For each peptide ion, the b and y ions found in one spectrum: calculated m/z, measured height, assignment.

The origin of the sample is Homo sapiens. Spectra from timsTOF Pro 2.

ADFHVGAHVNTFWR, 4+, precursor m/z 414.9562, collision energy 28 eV
361.198 50 y2
570.267 100 b5
593.809 71 y10++
609.314 98 y4
627.289 90 b6
698.326 36 b7
723.357 90 y5
822.426 29 y6
1087.543 26 y9

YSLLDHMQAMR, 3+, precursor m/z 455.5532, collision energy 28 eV
251.103 37 b2
306.159 24 y2
377.197 93 y3
387.181 83 y6++
444.694 57 y7++
501.236 100 y8++
505.255 57 y4
557.778 47 y9++
601.294 43 y10++
636.296 42 y5
729.357 34 b6
773.355 48 y6
888.381 56 y7
1001.466 9 y8

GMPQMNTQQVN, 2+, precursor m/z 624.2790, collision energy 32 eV
232.129 62 y2
360.188 51 y3
414.181 57 b4
488.246 76 y4
545.221 100 b5
589.294 35 y5
659.264 15 b6
760.312 61 b7
834.377 36 y7
888.370 32 b8
1016.429 32 b9
1115.497 33 b10